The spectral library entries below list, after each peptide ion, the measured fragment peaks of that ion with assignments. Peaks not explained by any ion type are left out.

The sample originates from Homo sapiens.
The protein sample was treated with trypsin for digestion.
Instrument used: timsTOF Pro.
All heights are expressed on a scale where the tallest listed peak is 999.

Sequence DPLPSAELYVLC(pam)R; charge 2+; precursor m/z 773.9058
• 308.163 | 105 = b3-H2O
• 326.173 | 177 = b3
• 349.166 | 37 = y2
• 385.175 | 106 = internal PSAE
• 423.229 | 46 = b4
• 462.249 | 130 = y3
• 510.258 | 41 = b5
• 561.320 | 140 = y4
• 563.286 | 39 = b6-H2O
• 611.322 | 751 = y10^2
• 661.322 | 80 = internal PSAELY
• 667.862 | 106 = y11^2
• 710.332 | 34 = b7
• 724.382 | 266 = y5
• 764.895 | 36 = parent-H2O^2
• 823.416 | 49 = b8
• 837.467 | 211 = y6
• 966.508 | 195 = y7
• 986.476 | 38 = b9
• 1037.552 | 144 = y8
• 1124.576 | 157 = y9
• 1221.627 | 999 = y10
• 1334.718 | 28 = y11
Match probability: 99%

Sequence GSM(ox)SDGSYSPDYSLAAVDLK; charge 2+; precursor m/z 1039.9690
• 292.097 | 504 = b3
• 375.228 | 605 = y3
• 474.294 | 507 = y4
• 476.146 | 178 = b5-H2O
• 494.157 | 344 = b5
• 545.330 | 711 = y5
• 551.184 | 213 = b6
• 616.364 | 581 = y6
• 620.192 | 214 = b7-H2O
• 638.211 | 767 = b7
• 783.266 | 563 = b8-H2O
• 801.270 | 468 = b8
• 816.485 | 498 = y8
• 870.292 | 722 = b9-H2O
• 888.302 | 660 = b9
• 1030.954 | 502 = parent-H2O^2
• 1191.622 | 999 = y11
• 1278.655 | 555 = y12
Match probability: 99%

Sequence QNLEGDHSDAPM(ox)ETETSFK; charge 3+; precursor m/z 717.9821
• 294.182 | 52 = y2
• 339.165 | 100 = b3-NH3
• 374.141 | 58 = internal PM(ox)E
• 482.261 | 160 = y4
• 489.702 | 75 = b9-H2O^2
• 525.226 | 77 = b5-NH3
• 534.237 | 163 = y9-H2O^2
• 543.245 | 999 = y9^2
• 611.307 | 54 = y5
• 639.271 | 81 = b6-H2O
• 711.972 | 649 = parent-H2O^3
• 712.353 | 135 = y6
• 805.834 | 77 = y14^2
• 834.342 | 86 = y15^2
• 834.847 | 110 = y15^2 iso1
• 841.394 | 206 = y7
• 898.868 | 169 = y16^2
• 955.405 | 201 = y17^2
• 979.369 | 88 = b9-NH3
• 988.428 | 118 = y8
• 1050.410 | 518 = b10-NH3
• 1067.452 | 107 = b10
• 1085.483 | 151 = y9
• 1156.515 | 60 = y10
Match probability: 99%